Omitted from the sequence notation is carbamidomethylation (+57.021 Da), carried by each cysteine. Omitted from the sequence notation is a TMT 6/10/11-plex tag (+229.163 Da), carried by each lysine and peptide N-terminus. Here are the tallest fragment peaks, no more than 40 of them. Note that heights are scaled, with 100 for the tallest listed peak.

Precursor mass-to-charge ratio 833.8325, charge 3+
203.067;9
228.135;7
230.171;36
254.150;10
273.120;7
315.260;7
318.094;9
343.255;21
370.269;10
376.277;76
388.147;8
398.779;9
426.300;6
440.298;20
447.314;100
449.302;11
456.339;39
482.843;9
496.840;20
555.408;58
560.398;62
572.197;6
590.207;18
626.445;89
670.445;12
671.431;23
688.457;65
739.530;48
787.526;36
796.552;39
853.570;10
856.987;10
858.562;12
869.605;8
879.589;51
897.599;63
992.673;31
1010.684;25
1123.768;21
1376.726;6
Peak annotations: y2 (447.314), b4 (626.445), y1 (376.277), y4 (688.457), b7 (897.599), y3 (560.398), b3 (555.408), b7-H2O (879.589), b5 (739.530), b2 (456.339), b6 (796.552), y5 (787.526), cleaved tag (230.171), b8-H2O (992.673), b8 (1010.684), y4-NH3 (671.431), b1 (343.255), b9 (1123.768), y4-H2O (670.445), y6 (858.562), internal SD (203.067), internal SDD (318.094), internal DSNA (388.147), a7 (869.605), internal SNA (273.120), a1 (315.260), internal VQ (228.135), y11 (1376.726)
Top candidate: LLVALGTLISDDSNAVQLAK, probability 0.99
Formula: C106[13C]8H197N25[15N]2O34
Calculated mass: 2498.4725 Da
Precursor mass error: +1.3 ppm
Intensity explained: 87%
Bonds covered: 15 of 19
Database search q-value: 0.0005
Order taken from the database: S10-N14

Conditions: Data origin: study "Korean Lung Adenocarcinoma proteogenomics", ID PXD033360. Origin (species): Homo sapiens. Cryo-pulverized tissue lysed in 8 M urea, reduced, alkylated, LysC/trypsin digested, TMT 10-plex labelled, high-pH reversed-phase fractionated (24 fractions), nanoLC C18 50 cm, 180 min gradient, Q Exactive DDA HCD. Conditions of this sample: material: lung tissue; clinical group: never-smoker lung adenocarcinoma without EGFR or ALK alteration; extract: tryptic peptides, high-pH reversed-phase fraction, global proteome; fraction: 7. The proteins were cleaved with trypsin. Peptides were fragmented with HCD and the spectra were recorded on Q Exactive.